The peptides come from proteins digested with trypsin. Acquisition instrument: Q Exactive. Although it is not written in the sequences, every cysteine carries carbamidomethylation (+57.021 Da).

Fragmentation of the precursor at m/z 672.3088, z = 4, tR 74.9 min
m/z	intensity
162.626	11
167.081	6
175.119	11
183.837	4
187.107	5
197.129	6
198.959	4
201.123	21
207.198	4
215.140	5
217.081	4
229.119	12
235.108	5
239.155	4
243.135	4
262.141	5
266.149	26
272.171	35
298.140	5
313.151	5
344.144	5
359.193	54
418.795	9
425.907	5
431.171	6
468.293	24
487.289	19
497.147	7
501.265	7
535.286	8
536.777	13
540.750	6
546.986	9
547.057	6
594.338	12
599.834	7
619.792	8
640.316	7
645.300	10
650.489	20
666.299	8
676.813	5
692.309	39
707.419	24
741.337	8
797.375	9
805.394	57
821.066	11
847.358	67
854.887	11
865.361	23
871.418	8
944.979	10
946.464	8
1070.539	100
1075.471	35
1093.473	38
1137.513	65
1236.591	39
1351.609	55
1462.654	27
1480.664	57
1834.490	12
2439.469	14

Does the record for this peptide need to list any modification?
No.

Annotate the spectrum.
y2 = 262.141, y3 = 359.193, y4 = 487.289, y9 2+ = 540.750, y10 = 1137.513, y11 = 1236.591, y12 = 1351.609, y13 = 1480.664, y14 2+ = 797.375, y15 2+ = 854.887, b2 = 217.081, b9 = 865.361, b11 = 1093.473, b24 3+ = 847.358, y13-H2O = 1462.654, b7-H2O = 645.300, b11-H2O = 1075.471, int DL-CO = 201.123, int LE-CO = 215.140, int DL = 229.119, int FS = 235.108, int LE = 243.135, int DLD = 344.144

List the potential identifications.
ESGKGGFSDLDLEDVGNDNSYKPDK (0.99)

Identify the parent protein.
CD99 antigen-like protein 2 (LOC113052078, A0A6P6KKS9, Carassius auratus), residues 133 to 157.

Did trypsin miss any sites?
1 left uncut: after K4.

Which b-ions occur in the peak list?
b2, b9, b11 and b24.

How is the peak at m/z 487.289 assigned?
m/z 487.289 = y4; the last 4 residues (KPDK), charge 1+.